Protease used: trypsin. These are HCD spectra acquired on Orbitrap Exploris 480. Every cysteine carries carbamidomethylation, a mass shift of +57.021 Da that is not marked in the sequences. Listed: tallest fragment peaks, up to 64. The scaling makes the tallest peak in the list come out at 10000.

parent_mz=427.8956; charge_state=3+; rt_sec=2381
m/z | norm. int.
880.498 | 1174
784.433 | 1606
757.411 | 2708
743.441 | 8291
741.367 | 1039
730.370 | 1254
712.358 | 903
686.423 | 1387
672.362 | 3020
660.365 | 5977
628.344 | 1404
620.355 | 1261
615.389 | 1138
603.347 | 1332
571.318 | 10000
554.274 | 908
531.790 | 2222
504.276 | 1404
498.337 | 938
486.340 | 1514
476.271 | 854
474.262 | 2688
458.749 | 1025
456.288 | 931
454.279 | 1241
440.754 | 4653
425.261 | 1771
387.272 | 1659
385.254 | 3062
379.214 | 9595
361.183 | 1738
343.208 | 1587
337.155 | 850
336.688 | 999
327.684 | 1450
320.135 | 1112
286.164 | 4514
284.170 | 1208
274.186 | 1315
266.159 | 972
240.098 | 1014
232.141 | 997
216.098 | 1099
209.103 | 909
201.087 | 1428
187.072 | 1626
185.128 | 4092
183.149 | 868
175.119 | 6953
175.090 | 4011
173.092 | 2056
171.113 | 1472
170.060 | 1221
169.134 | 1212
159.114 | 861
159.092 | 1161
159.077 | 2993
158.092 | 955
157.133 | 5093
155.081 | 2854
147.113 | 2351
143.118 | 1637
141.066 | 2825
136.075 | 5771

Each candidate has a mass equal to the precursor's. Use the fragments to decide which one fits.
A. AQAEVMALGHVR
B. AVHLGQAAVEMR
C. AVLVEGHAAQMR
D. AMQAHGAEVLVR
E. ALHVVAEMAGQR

Choice D (AMQAHGAEVLVR).

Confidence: 0.99
Explained peaks: 175.119 y1+ +R; 274.186 y2+ +V; 387.272 y3+ +L; 486.340 y4+ +V; 615.389 y5+ +E; 686.423 y6+ +A; 743.441 y7+ +G; 880.498 y8+ +H; 440.754 y8++; 476.271 y9++ +A; 158.092 y1-NH3+; 531.790 y10-NH3++; 175.090 a2+